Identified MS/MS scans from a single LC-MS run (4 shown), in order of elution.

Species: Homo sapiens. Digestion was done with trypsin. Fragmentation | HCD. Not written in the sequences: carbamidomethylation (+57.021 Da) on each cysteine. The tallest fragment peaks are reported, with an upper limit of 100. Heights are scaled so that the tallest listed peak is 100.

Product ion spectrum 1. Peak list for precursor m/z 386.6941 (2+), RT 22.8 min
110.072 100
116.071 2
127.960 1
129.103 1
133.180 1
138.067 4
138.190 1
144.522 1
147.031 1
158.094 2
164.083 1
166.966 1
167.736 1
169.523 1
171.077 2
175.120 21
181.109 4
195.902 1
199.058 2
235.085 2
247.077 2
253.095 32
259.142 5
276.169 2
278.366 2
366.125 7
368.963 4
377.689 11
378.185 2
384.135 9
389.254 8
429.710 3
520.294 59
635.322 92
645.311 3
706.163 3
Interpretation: HDMLTR, probability 0.99
Error: +5.0 ppm; From protein: RAD50-interacting protein 1 (RINT1, Q6NUQ1); Species: Homo sapiens
Explained peaks: {"110.072": "imm(H)", "158.094": "y(1)-17", "175.120": "y(1)", "235.085": "b(2)-18", "247.077": "int. DM", "253.095": "b(2)", "259.142": "y(2)-17", "276.169": "y(2)", "366.125": "b(3)-18", "377.689": "parent-18^2", "378.185": "parent-17^2", "384.135": "b(3)", "389.254": "y(3)", "520.294": "y(4)", "635.322": "y(5)"}

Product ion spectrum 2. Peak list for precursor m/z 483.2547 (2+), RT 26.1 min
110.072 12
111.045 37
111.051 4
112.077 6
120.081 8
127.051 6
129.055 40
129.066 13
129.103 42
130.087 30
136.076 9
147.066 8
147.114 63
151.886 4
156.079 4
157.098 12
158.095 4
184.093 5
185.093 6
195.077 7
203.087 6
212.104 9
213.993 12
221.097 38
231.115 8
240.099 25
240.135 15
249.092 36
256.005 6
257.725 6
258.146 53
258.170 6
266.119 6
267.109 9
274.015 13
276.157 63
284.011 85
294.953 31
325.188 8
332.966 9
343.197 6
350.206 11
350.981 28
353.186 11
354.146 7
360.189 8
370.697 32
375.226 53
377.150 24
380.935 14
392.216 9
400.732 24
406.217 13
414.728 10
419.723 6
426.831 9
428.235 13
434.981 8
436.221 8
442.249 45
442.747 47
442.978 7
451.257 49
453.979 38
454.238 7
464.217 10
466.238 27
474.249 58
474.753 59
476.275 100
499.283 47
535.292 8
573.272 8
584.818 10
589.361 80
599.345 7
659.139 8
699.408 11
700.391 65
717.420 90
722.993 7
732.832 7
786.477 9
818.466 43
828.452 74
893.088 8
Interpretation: M(ox)TQLTVEK, probability 0.99
Error: +5.1 ppm; From protein: NBAS subunit of NRZ tethering complex (NBAS, A2RRP1); Species: Homo sapiens
Explained peaks: {"129.103": "y(1)-18", "130.087": "y(1)-17", "147.114": "y(1)", "185.093": "b(2)-64", "221.097": "a(2)", "249.092": "b(2)", "258.146": "y(2)-18", "276.157": "y(2)", "325.188": "int. TQL-18", "343.197": "int. TQL", "350.206": "y(6)-18^2", "375.226": "y(3)", "377.150": "b(3)", "400.732": "y(7)-18^2", "451.257": "parent-64^2", "474.249": "parent-18^2", "474.753": "parent-18^2 M+1", "476.275": "y(4)", "573.272": "b(5)-18", "589.361": "y(5)", "699.408": "y(6)-18", "700.391": "y(6)-17", "717.420": "y(6)", "818.466": "y(7)"}

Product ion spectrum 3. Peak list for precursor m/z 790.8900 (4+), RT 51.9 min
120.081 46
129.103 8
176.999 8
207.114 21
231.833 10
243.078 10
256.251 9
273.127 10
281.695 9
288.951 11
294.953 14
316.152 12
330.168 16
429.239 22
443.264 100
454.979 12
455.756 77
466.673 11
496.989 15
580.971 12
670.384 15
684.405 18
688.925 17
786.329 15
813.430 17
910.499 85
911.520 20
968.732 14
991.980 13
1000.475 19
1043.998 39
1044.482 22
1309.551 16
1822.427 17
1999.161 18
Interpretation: VSELLQGLSFSGDSDVEKDN(deam)EPEIQPAQK, probability 0.90
Error: +6.7 ppm; From protein: PiggyBac transposable element-derived protein 1 (PGBD1, Q96JS3); Species: Homo sapiens
Explained peaks: {"120.081": "imm(F)", "129.103": "y(1)-18", "316.152": "b(3)", "330.168": "int. SEL", "429.239": "b(4)", "443.264": "y(4)", "455.756": "y(8)^2", "670.384": "b(6)", "684.405": "y(6)", "910.499": "y(8)", "1000.475": "y(18)^2", "1043.998": "y(19)^2"}

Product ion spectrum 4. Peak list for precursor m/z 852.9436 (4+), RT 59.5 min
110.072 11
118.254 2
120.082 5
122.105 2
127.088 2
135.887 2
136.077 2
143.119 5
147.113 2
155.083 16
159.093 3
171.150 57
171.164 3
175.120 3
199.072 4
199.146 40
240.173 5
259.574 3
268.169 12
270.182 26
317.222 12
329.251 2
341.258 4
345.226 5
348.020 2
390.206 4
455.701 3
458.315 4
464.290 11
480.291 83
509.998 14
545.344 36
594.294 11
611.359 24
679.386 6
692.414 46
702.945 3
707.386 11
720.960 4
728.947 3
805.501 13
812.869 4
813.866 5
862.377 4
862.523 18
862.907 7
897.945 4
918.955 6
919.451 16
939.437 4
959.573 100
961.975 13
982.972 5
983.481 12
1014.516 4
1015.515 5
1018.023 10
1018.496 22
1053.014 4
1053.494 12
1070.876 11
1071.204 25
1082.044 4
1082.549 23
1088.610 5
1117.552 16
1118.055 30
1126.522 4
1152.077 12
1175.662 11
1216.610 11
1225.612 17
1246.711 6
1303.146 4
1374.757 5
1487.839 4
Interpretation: VVAVDADSGHNAWLSYHVLQASEPGLFSLGLR, probability 0.90
Error: +5.6 ppm
Explained peaks: {"110.072": "imm(H)", "120.082": "imm(F)", "127.088": "int. PG-28", "136.077": "imm(Y)", "155.083": "int. PG", "159.093": "imm(W)", "171.150": "a(2)", "175.120": "y(1)", "199.146": "b(2)", "268.169": "int. PGL", "270.182": "b(3)", "345.226": "y(3)", "458.315": "y(4)", "480.291": "y(9)^2", "545.344": "y(5)", "692.414": "y(6)", "805.501": "y(7)", "862.523": "y(8)", "959.573": "y(9)", "1018.023": "b(19)^2", "1070.876": "y(30)^3", "1071.204": "y(30)^3 M+1", "1082.044": "b(20)^2", "1088.610": "y(10)", "1117.552": "b(21)^2", "1118.055": "b(21)^2 M+1", "1152.077": "b(22)-18^2", "1175.662": "y(11)", "1216.610": "b(23)-18^2", "1225.612": "b(23)^2", "1374.757": "y(13)", "1487.839": "y(14)"}